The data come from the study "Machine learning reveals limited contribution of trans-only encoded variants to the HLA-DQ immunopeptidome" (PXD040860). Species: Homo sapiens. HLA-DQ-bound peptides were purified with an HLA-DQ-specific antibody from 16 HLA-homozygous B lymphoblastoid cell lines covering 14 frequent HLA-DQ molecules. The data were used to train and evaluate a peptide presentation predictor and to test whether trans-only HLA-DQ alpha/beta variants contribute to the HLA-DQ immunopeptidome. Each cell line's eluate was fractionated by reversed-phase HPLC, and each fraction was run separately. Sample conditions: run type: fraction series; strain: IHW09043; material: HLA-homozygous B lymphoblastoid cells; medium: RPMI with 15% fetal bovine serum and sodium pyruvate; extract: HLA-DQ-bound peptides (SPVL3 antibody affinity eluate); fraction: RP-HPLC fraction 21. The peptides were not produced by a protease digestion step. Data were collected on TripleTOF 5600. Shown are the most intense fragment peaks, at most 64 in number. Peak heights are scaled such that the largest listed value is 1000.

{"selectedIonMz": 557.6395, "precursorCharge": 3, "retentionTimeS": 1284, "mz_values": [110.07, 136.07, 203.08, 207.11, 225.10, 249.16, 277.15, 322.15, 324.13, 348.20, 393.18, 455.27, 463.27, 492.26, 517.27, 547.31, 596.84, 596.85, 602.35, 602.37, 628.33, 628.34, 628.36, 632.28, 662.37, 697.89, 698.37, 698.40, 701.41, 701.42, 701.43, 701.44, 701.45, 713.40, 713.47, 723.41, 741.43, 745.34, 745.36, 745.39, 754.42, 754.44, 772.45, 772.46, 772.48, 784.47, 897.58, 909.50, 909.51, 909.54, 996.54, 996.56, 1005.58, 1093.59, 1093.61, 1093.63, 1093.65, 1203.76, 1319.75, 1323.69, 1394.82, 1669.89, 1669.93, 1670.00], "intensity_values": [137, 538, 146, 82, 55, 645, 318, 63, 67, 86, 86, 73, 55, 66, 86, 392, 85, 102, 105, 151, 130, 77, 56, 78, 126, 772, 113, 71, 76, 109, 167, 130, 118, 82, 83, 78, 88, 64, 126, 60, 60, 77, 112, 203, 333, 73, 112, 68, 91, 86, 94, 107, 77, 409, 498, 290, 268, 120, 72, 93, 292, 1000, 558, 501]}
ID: YLAMVPSHAVVARTVG
Reliability: very strong, 99%
Alternatives: none found
Chemical formula: C75H123N21O20S
Precursor error: -0.4 ppm
Explained intensity: 42%
Bond coverage: 11 of 15
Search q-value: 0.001
Neutral mass: 1669.897 Da
Fragment matches:
602.37 → y6
701.43 → y7
772.46 → y8
909.51 → y9
455.27 → y9(2+)
996.56 → y10
1093.61 → y11
547.31 → y11(2+)
596.84 → y12(2+)
1323.69 → y13
662.37 → y13(2+)
697.89 → y14(2+)
754.42 → y15(2+)
277.15 → b2
348.20 → b3
698.37 → b13(2+)
249.16 → a2
203.08 → internal AM
110.07 → Imm-H
136.07 → Imm-Y